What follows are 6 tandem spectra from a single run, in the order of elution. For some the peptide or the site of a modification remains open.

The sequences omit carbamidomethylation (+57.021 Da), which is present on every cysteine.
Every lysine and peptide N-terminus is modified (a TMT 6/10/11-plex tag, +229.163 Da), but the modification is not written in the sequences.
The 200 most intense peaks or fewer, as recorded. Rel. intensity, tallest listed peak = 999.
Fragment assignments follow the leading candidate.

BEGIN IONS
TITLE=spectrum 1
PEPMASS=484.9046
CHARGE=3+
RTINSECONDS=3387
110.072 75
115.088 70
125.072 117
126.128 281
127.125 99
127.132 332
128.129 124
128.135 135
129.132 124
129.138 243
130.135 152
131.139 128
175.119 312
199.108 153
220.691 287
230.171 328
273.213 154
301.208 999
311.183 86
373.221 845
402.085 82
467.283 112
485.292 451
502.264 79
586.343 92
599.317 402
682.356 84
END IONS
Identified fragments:
126.128 reporter ion
127.125 reporter ion
127.132 reporter ion
128.129 reporter ion
128.135 reporter ion
129.132 reporter ion
129.138 reporter ion
130.135 reporter ion
131.139 reporter ion
175.119 y1
199.108 int. PT
230.171 cleaved tag
273.213 a1
301.208 b1
373.221 y3
467.283 b3-H2O
502.264 y4
586.343 b4
599.317 y5
682.356 y6-H3PO4
Peptide matches:
#1 APSTST(+79.97)PEPTR - 85%
#2 APSTS(+79.97)TPEPTR - 10%
Modifications: phosphorylation on T6
Formula: C55[13C]4H99N15[15N]O24P
Precursor mass error: +4.1 ppm
Explained intensity: 82%
Residues whose order the peaks leave open: P2-T4, S5-T6, P9-T10

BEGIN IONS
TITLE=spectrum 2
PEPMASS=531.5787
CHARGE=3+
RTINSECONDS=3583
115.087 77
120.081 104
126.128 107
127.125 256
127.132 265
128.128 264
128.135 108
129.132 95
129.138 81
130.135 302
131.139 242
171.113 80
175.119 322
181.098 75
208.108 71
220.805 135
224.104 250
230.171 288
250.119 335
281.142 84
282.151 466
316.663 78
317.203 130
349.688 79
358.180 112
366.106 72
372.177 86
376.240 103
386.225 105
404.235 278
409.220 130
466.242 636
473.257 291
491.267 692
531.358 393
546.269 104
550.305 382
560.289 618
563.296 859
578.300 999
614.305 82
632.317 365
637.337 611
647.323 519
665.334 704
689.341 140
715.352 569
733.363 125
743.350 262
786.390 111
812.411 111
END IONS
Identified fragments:
120.081 F immonium
126.128 reporter ion
127.125 reporter ion
127.132 reporter ion
128.128 reporter ion
128.135 reporter ion
129.132 reporter ion
129.138 reporter ion
130.135 reporter ion
131.139 reporter ion
175.119 y1
230.171 cleaved tag
282.151 y5++
316.663 y6-H3PO4++
317.203 b1
366.106 int. PTS(+79.97)
376.240 a2
386.225 b2-H2O
404.235 b2
409.220 y3
466.242 y4
473.257 b3-H2O
491.267 b3
546.269 y5-NH3
550.305 a4
560.289 b4-H2O
563.296 y5
578.300 b4
632.317 y6-H3PO4
637.337 a5
647.323 b5-H2O
665.334 b5
733.363 y7-H3PO4
Peptide matches:
#1 SSSSSPTS(+79.97)PGSFR - 98%
Modifications: phosphorylation on S8
Formula: C60[13C]4H103N17[15N]O27P
Precursor mass error: +3.8 ppm
Explained intensity: 78%
Residues whose order the peaks leave open: P6-S8, S11-F12

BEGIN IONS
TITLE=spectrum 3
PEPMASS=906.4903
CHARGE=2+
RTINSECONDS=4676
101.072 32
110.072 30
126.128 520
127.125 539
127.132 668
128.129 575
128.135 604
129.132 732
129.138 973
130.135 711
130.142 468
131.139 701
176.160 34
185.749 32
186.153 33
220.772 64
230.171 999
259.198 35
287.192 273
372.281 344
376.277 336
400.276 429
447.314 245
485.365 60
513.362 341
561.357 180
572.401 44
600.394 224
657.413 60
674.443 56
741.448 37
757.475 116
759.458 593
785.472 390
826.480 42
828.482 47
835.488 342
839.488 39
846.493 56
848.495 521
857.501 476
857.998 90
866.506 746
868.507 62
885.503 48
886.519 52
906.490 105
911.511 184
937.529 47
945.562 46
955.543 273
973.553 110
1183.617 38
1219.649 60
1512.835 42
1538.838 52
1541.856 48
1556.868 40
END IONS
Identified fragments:
101.072 Q immonium
126.128 reporter ion
127.125 reporter ion
127.132 reporter ion
128.129 reporter ion
128.135 reporter ion
129.132 reporter ion
129.138 reporter ion
130.135 reporter ion
130.142 reporter ion
131.139 reporter ion
230.171 cleaved tag
259.198 a1
287.192 b1
372.281 a2
376.277 y1
400.276 b2
447.314 y2
485.365 a3
513.362 b3
561.357 y3
572.401 a4
600.394 b4
657.413 b5
741.448 y5-H2O
757.475 a6
759.458 y5
785.472 b6
828.482 y6-H3PO4
857.501 precursor-H3PO4++
857.998 precursor-H3PO4++ 13C
868.507 b7-H2O
886.519 b7
906.490 precursor++
955.543 b8-H3PO4
Peptide matches:
#1 GLLSGQTS(+79.97)PTNAK - 95%
Modifications: phosphorylation on S8
Formula: C69[13C]8H133N18[15N]2O27P
Precursor mass error: +3.6 ppm
Explained intensity: 82%
Residues whose order the peaks leave open: P9-T10

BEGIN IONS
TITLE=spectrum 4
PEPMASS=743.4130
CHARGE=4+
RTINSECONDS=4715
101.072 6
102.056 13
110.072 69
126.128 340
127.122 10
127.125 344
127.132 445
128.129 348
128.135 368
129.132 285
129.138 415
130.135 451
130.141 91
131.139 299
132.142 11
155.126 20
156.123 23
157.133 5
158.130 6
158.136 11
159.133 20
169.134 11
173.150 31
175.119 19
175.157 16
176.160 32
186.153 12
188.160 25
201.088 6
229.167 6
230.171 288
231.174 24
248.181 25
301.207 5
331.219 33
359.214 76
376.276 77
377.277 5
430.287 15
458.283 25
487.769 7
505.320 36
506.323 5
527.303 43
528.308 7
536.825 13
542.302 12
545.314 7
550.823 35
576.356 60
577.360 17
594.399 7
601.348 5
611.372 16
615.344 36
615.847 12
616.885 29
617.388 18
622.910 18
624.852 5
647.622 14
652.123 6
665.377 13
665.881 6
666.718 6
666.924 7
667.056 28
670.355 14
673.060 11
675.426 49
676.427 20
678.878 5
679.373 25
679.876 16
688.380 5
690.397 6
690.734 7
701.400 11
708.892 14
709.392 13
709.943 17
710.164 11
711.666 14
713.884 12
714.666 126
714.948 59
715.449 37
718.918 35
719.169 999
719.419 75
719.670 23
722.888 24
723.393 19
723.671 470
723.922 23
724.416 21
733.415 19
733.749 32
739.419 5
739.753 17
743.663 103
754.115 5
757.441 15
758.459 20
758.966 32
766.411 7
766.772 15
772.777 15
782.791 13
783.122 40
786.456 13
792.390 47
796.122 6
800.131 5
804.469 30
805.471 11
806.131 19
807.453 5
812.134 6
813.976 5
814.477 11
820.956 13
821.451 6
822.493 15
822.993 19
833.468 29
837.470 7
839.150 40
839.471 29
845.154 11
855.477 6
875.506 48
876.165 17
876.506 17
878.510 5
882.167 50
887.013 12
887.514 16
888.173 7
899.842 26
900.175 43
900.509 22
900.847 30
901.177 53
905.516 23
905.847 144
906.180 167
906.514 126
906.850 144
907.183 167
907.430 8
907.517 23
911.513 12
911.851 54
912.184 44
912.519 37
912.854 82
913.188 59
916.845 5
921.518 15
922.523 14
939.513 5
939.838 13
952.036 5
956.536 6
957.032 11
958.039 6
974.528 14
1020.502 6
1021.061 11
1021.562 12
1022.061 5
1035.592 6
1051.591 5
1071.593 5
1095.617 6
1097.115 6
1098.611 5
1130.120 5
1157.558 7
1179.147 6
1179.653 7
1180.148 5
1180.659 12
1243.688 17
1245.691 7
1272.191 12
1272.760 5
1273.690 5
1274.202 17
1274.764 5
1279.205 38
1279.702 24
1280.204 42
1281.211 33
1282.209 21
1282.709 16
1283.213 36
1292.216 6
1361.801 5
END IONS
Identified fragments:
101.072 Q immonium
102.056 E immonium
126.128 reporter ion
127.122 reporter ion
127.125 reporter ion
127.132 reporter ion
128.129 reporter ion
128.135 reporter ion
129.132 reporter ion
129.138 reporter ion
130.135 reporter ion
130.141 reporter ion
131.139 reporter ion
132.142 reporter ion 13C
230.171 cleaved tag
231.174 cleaved tag 13C
331.219 a1
359.214 b1
376.276 y1
377.277 y1 13C
430.287 a2
458.283 b2
505.320 y2
506.323 y2 13C
527.303 b3-H3PO4
528.308 b3-H3PO4 13C
550.823 b6-H3PO4++
576.356 y3
577.360 y3 13C
615.344 b7-H3PO4++
615.847 b7-H3PO4++ 13C
616.885 y7++
617.388 y7++ 13C
675.426 y4
676.427 y4 13C
679.373 b8-H3PO4++
679.876 b8-H3PO4++ 13C
714.948 y9++
715.449 y9++ 13C
718.918 precursor-H3PO4++++
722.888 b9-H3PO4++
723.393 b9-H3PO4++ 13C
758.459 y10++
758.966 y10++ 13C
782.791 y15+++
786.456 y5-H2O
804.469 y5
805.471 y5 13C
813.976 y11-NH3++
820.956 b11-H3PO4++
821.451 b11-H3PO4++ 13C
822.493 y11++
822.993 y11++ 13C
875.506 y6
876.506 y6 13C
887.013 y12++
887.514 y12++ 13C
Peptide matches:
#1 EVS(+79.97)SKEEQSPVKAEVAEK - 80%
#2 EVSS(+79.97)KEEQSPVKAEVAEK - 15%

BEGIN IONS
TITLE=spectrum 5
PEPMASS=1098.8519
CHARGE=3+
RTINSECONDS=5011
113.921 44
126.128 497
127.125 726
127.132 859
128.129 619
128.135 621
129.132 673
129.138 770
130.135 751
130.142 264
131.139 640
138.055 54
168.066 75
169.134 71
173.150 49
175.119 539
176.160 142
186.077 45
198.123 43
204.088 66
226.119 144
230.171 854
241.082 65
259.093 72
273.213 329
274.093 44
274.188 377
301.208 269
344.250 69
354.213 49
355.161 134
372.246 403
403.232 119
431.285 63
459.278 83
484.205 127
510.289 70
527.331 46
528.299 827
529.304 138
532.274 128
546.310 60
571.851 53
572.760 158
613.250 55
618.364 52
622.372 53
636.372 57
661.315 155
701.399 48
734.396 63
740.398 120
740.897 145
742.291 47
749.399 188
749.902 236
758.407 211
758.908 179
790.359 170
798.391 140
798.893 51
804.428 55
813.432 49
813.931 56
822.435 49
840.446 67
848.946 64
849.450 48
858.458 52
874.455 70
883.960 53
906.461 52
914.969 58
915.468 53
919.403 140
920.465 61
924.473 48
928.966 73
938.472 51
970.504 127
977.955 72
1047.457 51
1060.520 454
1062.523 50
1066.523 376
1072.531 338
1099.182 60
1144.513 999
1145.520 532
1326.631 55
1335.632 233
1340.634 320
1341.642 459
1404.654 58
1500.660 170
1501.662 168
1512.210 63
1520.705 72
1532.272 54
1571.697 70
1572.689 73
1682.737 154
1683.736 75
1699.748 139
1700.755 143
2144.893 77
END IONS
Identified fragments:
126.128 reporter ion
127.125 reporter ion
127.132 reporter ion
128.129 reporter ion
128.135 reporter ion
129.132 reporter ion
129.138 reporter ion
130.135 reporter ion
130.142 reporter ion
131.139 reporter ion
175.119 y1
198.123 int. PQ-CO
226.119 int. PQ
230.171 cleaved tag
241.082 int. EE-H2O
259.093 int. EE
273.213 a1
274.188 y2
301.208 b1
344.250 a2
355.161 int. PQE
372.246 b2
403.232 y3
431.285 a3
459.278 b3
484.205 int. PQEE
527.331 b7-H3PO4++
528.299 b4-H3PO4
529.304 b4-H3PO4 13C
532.274 y4
572.760 y9++
613.250 int. PQEEE
661.315 y5
742.291 int. PQEEEE
749.399 b11-H3PO4++
749.902 b11-H3PO4++ 13C
790.359 y6
798.391 b11++
798.893 b11++ 13C
813.432 b12-H3PO4++
813.931 b12-H3PO4++ 13C
848.946 b13-H3PO4++
849.450 b13-H3PO4++ 13C
919.403 y7
928.966 b14-H3PO4++
977.955 b14++
1047.457 y8
1144.513 y9
1145.520 y9 13C
1326.631 y21-NH3++
1340.634 y11
1341.642 y11 13C
1500.660 y12
1501.662 y12 13C
1571.697 y13
1572.689 y13 13C
1682.737 y14-NH3
1683.736 y14-NH3 13C
1699.748 y14
1700.755 y14 13C
Peptide matches:
#1 AASS(+79.97)PAKAEEDQACPVPQEEEEEVR - 98%
Modifications: phosphorylation on S4
Formula: C128[13C]8H219N34[15N]2O54PS
Precursor mass error: +5.3 ppm
Explained intensity: 79%
Residues whose order the peaks leave open: S4-D11, P15-V16

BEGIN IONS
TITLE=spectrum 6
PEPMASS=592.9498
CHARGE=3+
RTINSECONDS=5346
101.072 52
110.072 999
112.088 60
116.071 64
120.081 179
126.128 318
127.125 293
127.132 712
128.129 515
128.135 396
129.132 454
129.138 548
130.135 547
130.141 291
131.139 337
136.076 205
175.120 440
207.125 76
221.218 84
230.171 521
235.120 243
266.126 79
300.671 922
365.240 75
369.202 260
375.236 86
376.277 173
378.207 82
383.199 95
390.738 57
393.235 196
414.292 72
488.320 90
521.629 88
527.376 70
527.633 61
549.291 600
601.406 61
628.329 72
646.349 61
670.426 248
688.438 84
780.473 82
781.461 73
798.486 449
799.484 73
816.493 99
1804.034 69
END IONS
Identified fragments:
101.072 Q immonium
110.072 H immonium
112.088 R-NH3 immonium
126.128 reporter ion
127.125 reporter ion
127.132 reporter ion
128.129 reporter ion
128.135 reporter ion
129.132 reporter ion
129.138 reporter ion
130.135 reporter ion
130.141 reporter ion
131.139 reporter ion
136.076 Y immonium
175.120 y1
207.125 int. PH-CO
230.171 cleaved tag
235.120 int. PH
266.126 int. HQ
365.240 a1
375.236 y3
393.235 b1
488.320 y4
549.291 b3-H3PO4
601.406 y5
670.426 y6-H3PO4
798.486 y7-H3PO4
799.484 y7-H3PO4 13C
Peptide matches:
#1 YSS(+79.97)PHQS(+79.97)LLSIR - 85%
#2 YS(+79.97)SPHQS(+79.97)LLSIR - 15%
Modifications: phosphorylation on S3 and phosphorylation on S7
Formula: C69[13C]4H120N19[15N]O27P2
Precursor mass error: +3.6 ppm
Explained intensity: 77%
Residues whose order the peaks leave open: S2-S7, S10-I11

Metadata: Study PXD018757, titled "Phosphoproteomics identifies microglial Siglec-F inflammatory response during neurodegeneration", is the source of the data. Organism: Mus musculus. Recorded for this sample: method: TMT labelled, phosphopeptide enrichment, LC-MS/MS. Enzyme: trypsin. Which fragmentation method? HCD.